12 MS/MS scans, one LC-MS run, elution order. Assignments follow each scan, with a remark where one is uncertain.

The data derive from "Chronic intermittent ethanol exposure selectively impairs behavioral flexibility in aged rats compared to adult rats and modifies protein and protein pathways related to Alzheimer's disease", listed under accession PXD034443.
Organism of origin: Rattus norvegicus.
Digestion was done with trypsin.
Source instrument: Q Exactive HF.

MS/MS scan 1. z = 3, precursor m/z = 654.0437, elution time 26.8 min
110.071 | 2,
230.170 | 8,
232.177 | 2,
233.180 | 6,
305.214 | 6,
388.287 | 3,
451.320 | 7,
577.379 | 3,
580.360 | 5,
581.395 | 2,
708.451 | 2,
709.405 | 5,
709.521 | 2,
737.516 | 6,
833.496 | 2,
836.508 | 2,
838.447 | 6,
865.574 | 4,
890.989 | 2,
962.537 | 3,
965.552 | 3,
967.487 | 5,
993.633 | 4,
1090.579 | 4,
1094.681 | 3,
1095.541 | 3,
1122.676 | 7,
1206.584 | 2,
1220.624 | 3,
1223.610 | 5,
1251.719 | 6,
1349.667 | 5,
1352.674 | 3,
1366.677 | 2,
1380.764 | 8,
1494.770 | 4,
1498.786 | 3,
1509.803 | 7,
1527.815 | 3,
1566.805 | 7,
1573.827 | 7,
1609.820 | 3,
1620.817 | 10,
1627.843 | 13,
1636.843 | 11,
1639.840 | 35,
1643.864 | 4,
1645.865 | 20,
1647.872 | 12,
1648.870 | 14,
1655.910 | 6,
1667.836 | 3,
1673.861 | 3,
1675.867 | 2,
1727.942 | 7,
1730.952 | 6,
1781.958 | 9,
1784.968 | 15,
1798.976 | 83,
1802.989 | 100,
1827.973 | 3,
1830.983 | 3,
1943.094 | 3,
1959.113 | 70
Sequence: (+304.21)-K(+304.21)QQEEEEK(+304.21)
Estimated confidence: 90%
Modifications: a TMTpro tag on the N-terminus, a TMTpro tag on K1 and a TMTpro tag on K8
Molecular formula: C66[13C]21H145N15[15N]6O28
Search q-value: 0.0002
Source protein: MAP7 domain-containing protein 2 (Map7d2, D4A4L4)
Organism: Rattus norvegicus
Stretches of unproven order: none
Fragment matches:
ion	m/z
intact tag	305.214
y1	451.320
y2	580.360
y3	709.405
a1	709.521
b1	737.516
y4	838.447
b2	865.574
y5	967.487
b3	993.633
a4	1094.681
y6	1095.541
b4	1122.676
y7-NH3	1206.584
y7	1223.610
b5	1251.719
b6	1380.764
b7	1509.803

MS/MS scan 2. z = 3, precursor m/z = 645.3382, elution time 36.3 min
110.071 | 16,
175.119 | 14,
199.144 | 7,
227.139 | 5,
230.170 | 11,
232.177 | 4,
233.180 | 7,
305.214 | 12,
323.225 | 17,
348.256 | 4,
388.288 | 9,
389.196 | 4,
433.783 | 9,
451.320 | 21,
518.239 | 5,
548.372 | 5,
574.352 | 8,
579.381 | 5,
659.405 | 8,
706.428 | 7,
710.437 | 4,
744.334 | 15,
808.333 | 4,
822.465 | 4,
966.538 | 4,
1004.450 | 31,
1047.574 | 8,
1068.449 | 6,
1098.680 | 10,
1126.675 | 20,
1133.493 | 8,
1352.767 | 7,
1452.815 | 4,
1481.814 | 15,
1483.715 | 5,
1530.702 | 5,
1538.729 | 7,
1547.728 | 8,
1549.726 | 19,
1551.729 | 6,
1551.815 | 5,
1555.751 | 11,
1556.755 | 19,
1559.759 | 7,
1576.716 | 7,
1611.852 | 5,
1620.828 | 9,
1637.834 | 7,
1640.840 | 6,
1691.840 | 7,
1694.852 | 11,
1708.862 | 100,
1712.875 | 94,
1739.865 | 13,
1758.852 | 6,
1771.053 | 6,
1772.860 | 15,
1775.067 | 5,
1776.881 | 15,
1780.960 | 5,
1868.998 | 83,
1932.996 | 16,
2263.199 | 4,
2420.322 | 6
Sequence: (+304.21)-K(+304.21)EPYPEEM(+15.99)MR
Estimated confidence: 50%
Could also be: (+304.21)-K(+304.21)EPYPEEMM(+15.99)R (40%)
Source protein: Tight junction protein ZO-1 (Tjp1, A0A0G2K2P5)
Organism: Rattus norvegicus
Fragment matches (best match):
ion	m/z
y1	175.119
intact tag	305.214
y3-CH4SO	389.196
b2 2+	433.783
y4-CH4SO	518.239
y6-CH4SO	744.334
y6	808.333
y8-CH4SO	1004.450
y8	1068.449
a4	1098.680
b4	1126.675
y9-CH4SO	1133.493
b6	1352.767
b7	1481.814

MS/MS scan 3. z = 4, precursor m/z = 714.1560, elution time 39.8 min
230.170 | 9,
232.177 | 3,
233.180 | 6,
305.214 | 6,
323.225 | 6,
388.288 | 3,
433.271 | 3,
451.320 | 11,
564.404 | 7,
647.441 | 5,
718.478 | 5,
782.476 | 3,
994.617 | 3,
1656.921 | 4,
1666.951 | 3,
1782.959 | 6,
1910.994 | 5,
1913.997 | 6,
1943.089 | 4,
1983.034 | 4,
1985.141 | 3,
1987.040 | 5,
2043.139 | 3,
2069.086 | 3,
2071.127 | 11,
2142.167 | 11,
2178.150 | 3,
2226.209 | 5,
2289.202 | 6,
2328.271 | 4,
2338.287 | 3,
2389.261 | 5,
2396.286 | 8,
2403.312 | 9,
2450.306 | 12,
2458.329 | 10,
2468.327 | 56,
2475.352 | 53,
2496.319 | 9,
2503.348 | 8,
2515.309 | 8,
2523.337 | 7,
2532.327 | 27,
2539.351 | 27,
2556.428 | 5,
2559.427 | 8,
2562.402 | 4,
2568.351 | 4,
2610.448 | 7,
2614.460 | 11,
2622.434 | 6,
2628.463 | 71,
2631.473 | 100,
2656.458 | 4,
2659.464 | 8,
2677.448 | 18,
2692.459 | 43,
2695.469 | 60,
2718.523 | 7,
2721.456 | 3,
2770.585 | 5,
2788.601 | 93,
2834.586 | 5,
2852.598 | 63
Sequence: (+304.21)-QK(+304.21)EEEEK(+304.21)EEAM(+15.99)LK(+304.21)
Estimated confidence: 90%
Modifications: a TMTpro tag on the N-terminus, a TMTpro tag on K2, a TMTpro tag on K7, oxidation on M11 and a TMTpro tag on K13
Molecular formula: C99[13C]28H213N21[15N]8O40S
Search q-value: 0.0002
Source protein: Regulating synaptic membrane exocytosis protein 1 (Rims1, Q9JIR4)
Organism: Rattus norvegicus
Stretches of unproven order: K2-E3, E4-E8, A10-M11
Fragment matches:
ion	m/z
intact tag	305.214
b1	433.271
y1	451.320
y2	564.404
y3-CH4SO	647.441
y4-CH4SO	718.478
y4	782.476
b3	994.617
y9-CH4SO	1666.951
b8	1943.089
b11-CH4SO	2226.209

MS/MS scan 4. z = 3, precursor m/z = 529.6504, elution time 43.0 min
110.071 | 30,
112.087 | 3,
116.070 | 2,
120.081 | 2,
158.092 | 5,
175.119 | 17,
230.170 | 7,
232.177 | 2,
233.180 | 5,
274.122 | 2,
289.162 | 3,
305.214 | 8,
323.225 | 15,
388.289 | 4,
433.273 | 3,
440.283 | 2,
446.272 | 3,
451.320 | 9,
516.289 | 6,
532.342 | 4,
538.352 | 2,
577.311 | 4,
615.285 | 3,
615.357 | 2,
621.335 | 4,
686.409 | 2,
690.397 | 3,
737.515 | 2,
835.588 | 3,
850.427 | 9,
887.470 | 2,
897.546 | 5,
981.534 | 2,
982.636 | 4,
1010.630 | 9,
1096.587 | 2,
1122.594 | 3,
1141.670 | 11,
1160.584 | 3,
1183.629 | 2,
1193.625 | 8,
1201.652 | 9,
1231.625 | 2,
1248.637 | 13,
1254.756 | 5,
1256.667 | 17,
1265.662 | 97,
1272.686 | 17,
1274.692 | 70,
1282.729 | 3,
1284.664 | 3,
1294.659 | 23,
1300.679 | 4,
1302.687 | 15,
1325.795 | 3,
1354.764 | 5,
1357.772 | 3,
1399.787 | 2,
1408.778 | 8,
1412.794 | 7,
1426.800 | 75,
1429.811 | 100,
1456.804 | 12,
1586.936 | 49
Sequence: (+304.21)-K(+304.21)C(+57.02)IMLASR
Estimated confidence: 90%
Modifications: a TMTpro tag on the N-terminus, a TMTpro tag on K1 and carbamidomethylation on C2
Molecular formula: C56[13C]14H125N15[15N]4O17S2
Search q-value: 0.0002
Source protein: WD repeat-containing protein 7 (Wdr7, Q9ERH3)
Organism: Rattus norvegicus
Stretches of unproven order: none
Fragment matches:
ion	m/z
imm. R-NH3	112.087
y1-NH3	158.092
y1	175.119
y5 2+	289.162
intact tag	305.214
y4	446.272
y5	577.311
y6	690.397
b1	737.515
y7	850.427
b2	897.546
a3	982.636
b3	1010.630
b4	1141.670
b5	1254.756
b6	1325.795
precursor	1586.936

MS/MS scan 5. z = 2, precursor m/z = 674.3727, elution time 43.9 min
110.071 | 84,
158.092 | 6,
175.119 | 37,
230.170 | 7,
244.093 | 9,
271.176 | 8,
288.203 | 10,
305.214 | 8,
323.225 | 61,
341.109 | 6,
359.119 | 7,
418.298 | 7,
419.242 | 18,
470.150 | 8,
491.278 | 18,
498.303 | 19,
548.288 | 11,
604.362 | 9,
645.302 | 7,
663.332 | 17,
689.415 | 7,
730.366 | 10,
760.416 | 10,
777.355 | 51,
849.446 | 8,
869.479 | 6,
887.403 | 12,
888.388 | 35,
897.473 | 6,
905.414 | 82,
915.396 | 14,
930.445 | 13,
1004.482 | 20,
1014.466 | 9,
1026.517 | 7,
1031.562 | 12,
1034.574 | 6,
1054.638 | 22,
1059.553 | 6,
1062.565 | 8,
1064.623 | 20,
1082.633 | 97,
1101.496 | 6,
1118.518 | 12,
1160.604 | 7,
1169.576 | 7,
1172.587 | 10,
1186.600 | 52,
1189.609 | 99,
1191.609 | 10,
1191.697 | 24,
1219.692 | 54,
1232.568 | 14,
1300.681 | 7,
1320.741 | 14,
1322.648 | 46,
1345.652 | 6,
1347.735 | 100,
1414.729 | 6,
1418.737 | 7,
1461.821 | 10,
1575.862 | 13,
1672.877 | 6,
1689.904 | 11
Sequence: (+304.21)-IAEAC(+57.02)PNIR
Estimated confidence: 90%
Modifications: a TMTpro tag on the N-terminus and carbamidomethylation on C5
Molecular formula: C51[13C]7H99N15[15N]2O17S
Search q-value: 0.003
Stretches of unproven order: A2-E3, P6-N7
Fragment matches:
ion	m/z
y1-NH3	158.092
y1	175.119
y2-NH3	271.176
y2	288.203
intact tag	305.214
b1	418.298
b4	689.415
y6	730.366
b5	849.446
y8	930.445
precursor	1347.735

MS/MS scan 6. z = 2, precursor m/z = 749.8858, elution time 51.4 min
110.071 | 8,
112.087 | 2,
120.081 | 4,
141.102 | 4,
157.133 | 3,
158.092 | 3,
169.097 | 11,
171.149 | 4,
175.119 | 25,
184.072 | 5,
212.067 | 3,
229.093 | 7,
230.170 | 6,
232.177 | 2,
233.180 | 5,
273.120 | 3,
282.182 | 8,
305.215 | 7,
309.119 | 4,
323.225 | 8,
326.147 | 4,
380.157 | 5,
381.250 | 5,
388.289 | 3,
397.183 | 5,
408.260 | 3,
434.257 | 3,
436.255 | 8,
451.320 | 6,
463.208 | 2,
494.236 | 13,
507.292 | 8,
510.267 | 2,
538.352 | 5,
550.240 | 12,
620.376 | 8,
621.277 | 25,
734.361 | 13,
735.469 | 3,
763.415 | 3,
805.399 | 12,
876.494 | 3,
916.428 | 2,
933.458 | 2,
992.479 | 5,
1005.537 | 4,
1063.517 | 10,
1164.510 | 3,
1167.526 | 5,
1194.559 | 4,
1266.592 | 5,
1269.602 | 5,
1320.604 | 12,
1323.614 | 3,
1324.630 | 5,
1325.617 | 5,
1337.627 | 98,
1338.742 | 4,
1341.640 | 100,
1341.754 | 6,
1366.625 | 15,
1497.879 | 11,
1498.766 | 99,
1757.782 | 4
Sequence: (+304.21)-MALQQEGFDR
Estimated confidence: 90%
Modifications: a TMTpro tag on the N-terminus
Molecular formula: C58[13C]7H104N16[15N]2O20S
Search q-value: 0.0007
Source protein: Neuroendocrine convertase 2 (Pcsk2, P28841)
Organism: Rattus norvegicus
Stretches of unproven order: G7-D9
Fragment matches:
ion	m/z
imm. R-NH3	112.087
imm. F	120.081
y1-NH3	158.092
y1	175.119
y2-NH3	273.120
intact tag	305.215
a1	408.260
b1	436.255
y4	494.236
b2	507.292
b3	620.376
b5	876.494
y8	992.479
b6	1005.537
y9	1063.517
precursor	1498.766

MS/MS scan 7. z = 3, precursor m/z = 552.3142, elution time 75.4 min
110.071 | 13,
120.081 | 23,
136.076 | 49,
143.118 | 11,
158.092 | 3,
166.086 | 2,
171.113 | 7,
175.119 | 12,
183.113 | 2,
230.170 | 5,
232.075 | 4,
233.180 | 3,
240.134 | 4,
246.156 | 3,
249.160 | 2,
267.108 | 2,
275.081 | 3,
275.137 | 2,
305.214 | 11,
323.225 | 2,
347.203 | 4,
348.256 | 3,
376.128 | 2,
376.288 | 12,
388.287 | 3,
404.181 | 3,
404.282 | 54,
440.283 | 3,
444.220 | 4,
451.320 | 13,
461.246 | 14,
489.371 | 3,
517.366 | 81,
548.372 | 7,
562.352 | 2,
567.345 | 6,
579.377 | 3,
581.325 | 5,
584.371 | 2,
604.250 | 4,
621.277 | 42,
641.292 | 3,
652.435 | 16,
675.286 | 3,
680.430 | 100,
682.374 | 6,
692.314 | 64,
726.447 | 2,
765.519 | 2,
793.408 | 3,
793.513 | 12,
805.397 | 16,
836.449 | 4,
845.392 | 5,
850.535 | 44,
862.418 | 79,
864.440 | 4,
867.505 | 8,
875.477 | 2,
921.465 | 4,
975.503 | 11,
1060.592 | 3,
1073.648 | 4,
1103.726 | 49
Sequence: (+304.21)-VLYIGLAC(+57.02)NTAR
Estimated confidence: 99%
Modifications: a TMTpro tag on the N-terminus and carbamidomethylation on C8
Molecular formula: C67[13C]7H124N18[15N]2O20S
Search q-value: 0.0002
Source protein: Major facilitator superfamily domain-containing protein 6 (Mfsd6, A6INV8)
Organism: Rattus norvegicus
Stretches of unproven order: none
Fragment matches:
ion	m/z
imm. Y	136.076
internal-IG-CO	143.118
y1-NH3	158.092
internal-IG	171.113
y1	175.119
internal-AC(+57.02)	232.075
y2	246.156
internal-C(+57.02)N	275.081
intact tag	305.214
y3	347.203
internal-C(+57.02)NT	376.128
a1	376.288
b1	404.282
y4-NH3	444.220
y4	461.246
a2	489.371
b2	517.366
y5-NH3	604.250
y5	621.277
a3	652.435
y6-NH3	675.286
b3	680.430
y6	692.314
a4	765.519
b4	793.513
y7	805.397
y8-NH3	845.392
b5	850.535
y8	862.418
y9	975.503

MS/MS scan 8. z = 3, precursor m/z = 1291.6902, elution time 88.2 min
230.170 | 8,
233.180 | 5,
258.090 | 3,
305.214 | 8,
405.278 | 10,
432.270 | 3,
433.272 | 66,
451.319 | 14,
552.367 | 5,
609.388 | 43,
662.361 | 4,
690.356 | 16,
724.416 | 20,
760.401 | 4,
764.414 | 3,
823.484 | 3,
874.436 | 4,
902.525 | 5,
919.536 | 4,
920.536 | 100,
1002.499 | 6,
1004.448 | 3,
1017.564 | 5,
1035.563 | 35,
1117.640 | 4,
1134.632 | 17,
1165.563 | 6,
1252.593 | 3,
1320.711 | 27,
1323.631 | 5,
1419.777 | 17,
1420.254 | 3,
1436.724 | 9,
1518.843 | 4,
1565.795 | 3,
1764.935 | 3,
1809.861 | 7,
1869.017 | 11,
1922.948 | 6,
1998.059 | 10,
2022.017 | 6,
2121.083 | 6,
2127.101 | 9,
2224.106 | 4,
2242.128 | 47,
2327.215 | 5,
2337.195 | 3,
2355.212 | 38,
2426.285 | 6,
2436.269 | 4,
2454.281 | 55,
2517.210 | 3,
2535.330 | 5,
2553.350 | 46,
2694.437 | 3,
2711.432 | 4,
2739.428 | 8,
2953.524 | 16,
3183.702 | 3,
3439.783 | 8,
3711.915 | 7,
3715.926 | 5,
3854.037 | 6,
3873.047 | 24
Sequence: (+304.21)-QPC(+57.02)PSQYSAIK(+304.21)EEDLVVWVDPVDGTK(+304.21)
Estimated confidence: 99%
Modifications: a TMTpro tag on the N-terminus, carbamidomethylation on C3, a TMTpro tag on K11 and a TMTpro tag on K26
Molecular formula: C155[13C]21H277N35[15N]6O53S
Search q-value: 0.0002
Source protein: 3'(2'),5'-bisphosphate nucleotidase 1 (Bpnt1, Q9Z1N4)
Organism: Rattus norvegicus
Stretches of unproven order: P2-C3, P4-S5
Fragment matches:
ion	m/z
internal-PC(+57.02)	258.090
intact tag	305.214
a1	405.278
b1	433.272
y1	451.319
y2	552.367
y3	609.388
a3	662.361
b3	690.356
y4	724.416
y5	823.484
b5	874.436
y6-H2O	902.525
y6	920.536
b6	1002.499
y7	1035.563
y8	1134.632
b7	1165.563
b8	1252.593
y9	1320.711
b9	1323.631
y10	1419.777
b10	1436.724
y11	1518.843
b11	1869.017
b12	1998.059
b13	2127.101
b14-H2O	2224.106
b14	2242.128
a15	2327.215
b15-H2O	2337.195
b15	2355.212
a16	2426.285
b16-H2O	2436.269
b16	2454.281
b17-H2O	2535.330
b17	2553.350
a18	2711.432
b18	2739.428
b20	2953.524
y23	3183.702
precursor	3873.047

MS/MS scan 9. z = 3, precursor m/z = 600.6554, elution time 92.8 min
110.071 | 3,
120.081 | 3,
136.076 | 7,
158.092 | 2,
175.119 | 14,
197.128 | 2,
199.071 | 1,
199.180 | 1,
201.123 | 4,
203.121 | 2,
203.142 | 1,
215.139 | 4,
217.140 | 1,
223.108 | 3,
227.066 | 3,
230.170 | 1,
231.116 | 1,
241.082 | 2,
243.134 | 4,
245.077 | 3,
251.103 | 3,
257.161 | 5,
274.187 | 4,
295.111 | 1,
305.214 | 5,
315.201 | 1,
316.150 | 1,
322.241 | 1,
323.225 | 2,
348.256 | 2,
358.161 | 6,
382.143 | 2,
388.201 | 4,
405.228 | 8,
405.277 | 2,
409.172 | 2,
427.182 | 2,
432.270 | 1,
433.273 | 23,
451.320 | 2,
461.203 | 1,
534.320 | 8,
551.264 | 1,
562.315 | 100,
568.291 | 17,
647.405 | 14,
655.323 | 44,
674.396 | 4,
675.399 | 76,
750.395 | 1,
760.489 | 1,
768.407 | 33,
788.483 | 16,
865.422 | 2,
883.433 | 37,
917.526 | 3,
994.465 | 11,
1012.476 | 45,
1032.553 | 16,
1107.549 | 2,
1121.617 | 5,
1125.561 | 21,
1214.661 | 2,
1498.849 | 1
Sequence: (+304.21)-QEIIEDLSYMVR
Estimated confidence: 99%
Modifications: a TMTpro tag on the N-terminus
Molecular formula: C73[13C]7H131N17[15N]2O25S
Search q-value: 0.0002
Source protein: Protein argonaute-1 (Ago1, A0A8I5Y871)
Organism: Rattus norvegicus
Stretches of unproven order: none
Fragment matches:
ion	m/z
imm. Y	136.076
y1-NH3	158.092
y1	175.119
internal-LS	201.123
internal-MV-CO	203.121
internal-EI-CO	215.139
internal-SY-CO	223.108
internal-ED-H2O	227.066
internal-MV	231.116
internal-EI	243.134
internal-ED	245.077
internal-SY	251.103
y2-NH3	257.161
y2	274.187
internal-YM	295.111
intact tag	305.214
internal-DLS	316.150
internal-IED	358.161
internal-SYM	382.143
y3-NH3	388.201
y3	405.228
a1	405.277
b1	433.273
a2	534.320
y4-NH3	551.264
b2	562.315
y4	568.291
a3	647.405
y5	655.323
b3	675.399
y6-H2O	750.395
a4	760.489
y6	768.407
b4	788.483
y7-H2O	865.422
y7	883.433
b5	917.526
y8-H2O	994.465
y8	1012.476
b6	1032.553
y9-H2O	1107.549
y9	1125.561
b8-H2O	1214.661

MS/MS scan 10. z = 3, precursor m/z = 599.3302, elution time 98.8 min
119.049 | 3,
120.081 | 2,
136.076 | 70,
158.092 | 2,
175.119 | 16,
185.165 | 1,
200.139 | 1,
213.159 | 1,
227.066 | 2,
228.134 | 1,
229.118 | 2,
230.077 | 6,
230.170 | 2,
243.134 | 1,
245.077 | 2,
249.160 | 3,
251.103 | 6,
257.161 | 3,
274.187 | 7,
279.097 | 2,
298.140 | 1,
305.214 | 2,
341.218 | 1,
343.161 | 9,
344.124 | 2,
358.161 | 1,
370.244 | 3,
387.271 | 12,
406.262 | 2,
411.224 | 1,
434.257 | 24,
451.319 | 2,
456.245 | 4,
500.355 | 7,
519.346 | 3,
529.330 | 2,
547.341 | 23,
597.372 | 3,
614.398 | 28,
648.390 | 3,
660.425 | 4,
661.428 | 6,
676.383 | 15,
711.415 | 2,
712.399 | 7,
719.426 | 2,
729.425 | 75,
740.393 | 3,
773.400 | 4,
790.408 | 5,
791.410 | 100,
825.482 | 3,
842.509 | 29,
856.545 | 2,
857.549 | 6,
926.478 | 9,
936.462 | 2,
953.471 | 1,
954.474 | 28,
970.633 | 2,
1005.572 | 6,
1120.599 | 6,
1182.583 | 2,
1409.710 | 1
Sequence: (+304.21)-ELEDYIDNLLVR
Estimated confidence: 99%
Modifications: a TMTpro tag on the N-terminus
Molecular formula: C74[13C]7H131N17[15N]2O26
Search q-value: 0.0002
Stretches of unproven order: none
Fragment matches:
ion	m/z
imm. Y	136.076
y1-NH3	158.092
y1	175.119
internal-LV-CO	185.165
internal-NL-CO	200.139
internal-LV	213.159
internal-ED-H2O	227.066
internal-NL	228.134
internal-ID	229.118
internal-DN	230.077
internal-LE	243.134
internal-ED	245.077
internal-DY-CO	251.103
y2-NH3	257.161
y2	274.187
internal-DY	279.097
intact tag	305.214
internal-NLL	341.218
internal-IDN	343.161
internal-LED	358.161
y3-NH3	370.244
y3	387.271
a1	406.262
b1	434.257
internal-IDNL	456.245
y4	500.355
a2	519.346
b2-H2O	529.330
b2	547.341
y5-NH3	597.372
y5	614.398
a3	648.390
b3	676.383
y6-H2O	711.415
y6-NH3	712.399
y6	729.425
b4-H2O	773.400
b4	791.410
y7-NH3	825.482
y7	842.509
a5	926.478
b5-H2O	936.462
b5	954.474
y8	1005.572
y9	1120.599
b7	1182.583
b9	1409.710

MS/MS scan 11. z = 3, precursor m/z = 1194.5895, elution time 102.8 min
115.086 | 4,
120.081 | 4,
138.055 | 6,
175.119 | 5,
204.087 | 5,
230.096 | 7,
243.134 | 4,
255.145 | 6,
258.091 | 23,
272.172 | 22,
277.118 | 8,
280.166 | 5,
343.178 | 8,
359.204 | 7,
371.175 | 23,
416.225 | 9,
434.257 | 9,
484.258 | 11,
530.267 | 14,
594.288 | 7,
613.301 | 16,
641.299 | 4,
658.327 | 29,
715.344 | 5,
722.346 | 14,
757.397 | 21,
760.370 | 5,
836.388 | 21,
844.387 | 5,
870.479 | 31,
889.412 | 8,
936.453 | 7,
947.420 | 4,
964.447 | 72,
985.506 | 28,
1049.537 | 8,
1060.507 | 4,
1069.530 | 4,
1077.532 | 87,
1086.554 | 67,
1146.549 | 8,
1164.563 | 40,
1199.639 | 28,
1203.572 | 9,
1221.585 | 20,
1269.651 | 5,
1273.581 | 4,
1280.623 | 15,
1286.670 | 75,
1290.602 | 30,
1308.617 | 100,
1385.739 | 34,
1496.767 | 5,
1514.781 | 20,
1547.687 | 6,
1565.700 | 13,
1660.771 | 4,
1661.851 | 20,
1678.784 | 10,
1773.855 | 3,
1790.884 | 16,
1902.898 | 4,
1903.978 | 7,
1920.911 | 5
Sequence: (+304.21)-EC(+57.02)QNQISGSPC(+57.02)ILEFEVSITDLVQNGSPR
Estimated confidence: 99%
Modifications: a TMTpro tag on the N-terminus, carbamidomethylation on C2 and carbamidomethylation on C11
Molecular formula: C145[13C]7H246N40[15N]2O53S2
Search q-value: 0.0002
Stretches of unproven order: P10-C11
Fragment matches:
ion	m/z
imm. F	120.081
y1	175.119
internal-PC(+57.02)-CO	230.096
internal-LE	243.134
y2-NH3	255.145
internal-PC(+57.02)	258.091
y2	272.172
internal-EF	277.118
y3	359.204
internal-PC(+57.02)I	371.175
y4	416.225
b1	434.257
internal-PC(+57.02)IL	484.258
y5	530.267
b2	594.288
internal-PC(+57.02)ILE	613.301
y6-NH3	641.299
y6	658.327
b3	722.346
y7	757.397
internal-PC(+57.02)ILEF	760.370
b4	836.388
y8	870.479
a5	936.453
b5-NH3	947.420
b5	964.447
y9	985.506
a6	1049.537
b6-NH3	1060.507
y10-NH3	1069.530
b6	1077.532
y10	1086.554
b7-H2O	1146.549
b7	1164.563
y11	1199.639
b8-H2O	1203.572
b8	1221.585
y12-NH3	1269.651
a9	1280.623
y12	1286.670
b9-H2O	1290.602
b9	1308.617
y13	1385.739
y14-H2O	1496.767
y14	1514.781
b11-H2O	1547.687
b11	1565.700
b12-H2O	1660.771
y15	1661.851
b12	1678.784
b13-H2O	1773.855
y16	1790.884
b14-H2O	1902.898
y17	1903.978
b14	1920.911

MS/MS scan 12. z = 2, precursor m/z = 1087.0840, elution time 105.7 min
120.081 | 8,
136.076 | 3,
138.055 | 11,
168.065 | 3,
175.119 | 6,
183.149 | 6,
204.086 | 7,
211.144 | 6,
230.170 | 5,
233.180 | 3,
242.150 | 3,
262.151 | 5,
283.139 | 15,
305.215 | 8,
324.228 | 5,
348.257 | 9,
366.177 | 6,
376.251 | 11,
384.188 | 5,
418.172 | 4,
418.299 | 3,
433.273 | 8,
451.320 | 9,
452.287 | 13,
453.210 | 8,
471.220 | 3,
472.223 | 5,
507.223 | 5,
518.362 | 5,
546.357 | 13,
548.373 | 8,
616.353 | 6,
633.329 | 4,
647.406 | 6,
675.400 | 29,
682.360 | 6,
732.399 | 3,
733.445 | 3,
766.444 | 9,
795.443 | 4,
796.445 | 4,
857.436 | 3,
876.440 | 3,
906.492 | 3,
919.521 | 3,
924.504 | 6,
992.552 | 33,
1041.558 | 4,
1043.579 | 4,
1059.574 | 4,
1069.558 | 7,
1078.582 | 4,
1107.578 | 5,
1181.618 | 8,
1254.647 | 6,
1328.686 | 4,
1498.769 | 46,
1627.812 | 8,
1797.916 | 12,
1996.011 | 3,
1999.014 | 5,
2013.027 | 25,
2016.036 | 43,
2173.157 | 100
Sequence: (+304.21)-AGLEPFFDFIVSINGSR
Estimated confidence: 99%
Modifications: a TMTpro tag on the N-terminus
Molecular formula: C95[13C]7H154N22[15N]2O28
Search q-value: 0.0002
Source protein: Golgi reassembly stacking protein 2 (Gorasp2, A0A8I6A616)
Organism: Rattus norvegicus
Stretches of unproven order: P5-F6, S12-G15
Fragment matches:
ion	m/z
imm. F	120.081
y1	175.119
y2	262.151
intact tag	305.215
a1	348.257
b1	376.251
b2	433.273
internal-PFFD	507.223
a3	518.362
b3	546.357
y6	633.329
a4	647.406
b4	675.400
y7	732.399
b6	919.521
y9	992.552
y10	1107.578
b8	1181.618
y11	1254.647
b9	1328.686
y13	1498.769
y14	1627.812
y16	1797.916
precursor	2173.157